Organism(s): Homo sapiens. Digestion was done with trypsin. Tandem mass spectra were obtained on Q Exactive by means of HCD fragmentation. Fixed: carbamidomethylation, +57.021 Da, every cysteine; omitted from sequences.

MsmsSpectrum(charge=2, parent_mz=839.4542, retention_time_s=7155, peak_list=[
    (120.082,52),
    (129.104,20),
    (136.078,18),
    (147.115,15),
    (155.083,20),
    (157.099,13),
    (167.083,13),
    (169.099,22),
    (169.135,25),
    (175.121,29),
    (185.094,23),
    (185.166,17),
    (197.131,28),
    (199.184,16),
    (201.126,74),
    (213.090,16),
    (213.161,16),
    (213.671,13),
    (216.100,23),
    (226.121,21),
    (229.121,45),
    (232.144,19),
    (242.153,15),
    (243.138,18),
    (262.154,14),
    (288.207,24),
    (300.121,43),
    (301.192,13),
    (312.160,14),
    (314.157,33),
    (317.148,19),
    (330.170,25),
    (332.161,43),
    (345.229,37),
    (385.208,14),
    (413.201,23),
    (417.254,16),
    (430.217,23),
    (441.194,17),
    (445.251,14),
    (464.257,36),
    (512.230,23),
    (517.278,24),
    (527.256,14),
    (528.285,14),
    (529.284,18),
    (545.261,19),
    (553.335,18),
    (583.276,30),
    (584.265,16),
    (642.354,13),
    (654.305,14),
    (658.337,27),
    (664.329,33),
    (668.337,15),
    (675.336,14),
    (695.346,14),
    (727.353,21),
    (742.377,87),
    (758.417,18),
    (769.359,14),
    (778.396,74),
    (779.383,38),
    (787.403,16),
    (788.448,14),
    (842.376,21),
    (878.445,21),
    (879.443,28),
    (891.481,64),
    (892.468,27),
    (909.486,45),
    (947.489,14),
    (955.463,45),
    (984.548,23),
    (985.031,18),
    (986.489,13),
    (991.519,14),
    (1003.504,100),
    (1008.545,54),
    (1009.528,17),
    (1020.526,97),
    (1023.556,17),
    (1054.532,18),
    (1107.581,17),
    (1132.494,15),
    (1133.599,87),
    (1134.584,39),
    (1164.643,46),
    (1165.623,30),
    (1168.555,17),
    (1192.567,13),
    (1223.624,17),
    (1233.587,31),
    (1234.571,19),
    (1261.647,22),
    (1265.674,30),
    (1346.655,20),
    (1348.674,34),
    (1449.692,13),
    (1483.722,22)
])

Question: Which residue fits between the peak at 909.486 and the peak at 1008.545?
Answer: Delta = 99.059; match: valine (V) (residue mass 99.068).

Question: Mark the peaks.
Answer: 136.078 Imm-Y, 157.099 a2, 167.083 b2-H2O, 175.121 y1, 185.094 b2, 288.207 y2, 300.121 b3, 413.201 b4, 695.346 y5, 787.403 y14-NH3 2+, 891.481 y7-H2O, 892.468 y7-NH3, 909.486 y7, 991.519 y8-NH3, 1008.545 y8, 1164.643 y10, 1265.674 y11

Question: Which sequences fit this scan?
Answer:
  SPDLTGVVTIYEDLR | 99%

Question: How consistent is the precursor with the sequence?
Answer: The calculated value is m/z 839.4383, and the resulting error is +18.9 ppm.

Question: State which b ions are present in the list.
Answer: b2, b3 and b4.

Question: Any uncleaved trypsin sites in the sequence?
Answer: It has none.